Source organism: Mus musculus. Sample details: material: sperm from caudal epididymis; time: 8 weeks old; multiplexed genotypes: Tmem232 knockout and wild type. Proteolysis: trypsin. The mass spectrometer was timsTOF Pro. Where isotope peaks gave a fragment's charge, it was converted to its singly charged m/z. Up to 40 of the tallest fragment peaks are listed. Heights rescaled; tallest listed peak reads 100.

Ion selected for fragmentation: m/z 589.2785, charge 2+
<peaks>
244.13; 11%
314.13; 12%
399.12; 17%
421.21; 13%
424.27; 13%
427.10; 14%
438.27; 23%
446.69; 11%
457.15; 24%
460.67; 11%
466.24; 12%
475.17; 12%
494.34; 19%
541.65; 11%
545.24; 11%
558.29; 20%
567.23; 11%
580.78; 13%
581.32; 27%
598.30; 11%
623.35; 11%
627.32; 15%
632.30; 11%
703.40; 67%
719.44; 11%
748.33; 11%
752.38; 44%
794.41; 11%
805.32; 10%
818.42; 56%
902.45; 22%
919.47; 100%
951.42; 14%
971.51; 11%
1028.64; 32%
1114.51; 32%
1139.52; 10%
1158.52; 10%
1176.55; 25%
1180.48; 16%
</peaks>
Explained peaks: 703.40: y_6, 818.42: y_7 +D, 919.47: y_8 +T, 475.17: b_4, 902.45: y_8-NH3, 580.78: prec-NH3++
Proposed peptides:
#1 EETDLSNIEK | 90%
Modifications: none | Explained intensity: 33% | Bonds covered: 3 of 9 | Protein: Dynein regulatory complex subunit 3 (Drc3, Q9D5E4) | Location: 340-349 | Stretches of unproven order: L5-K10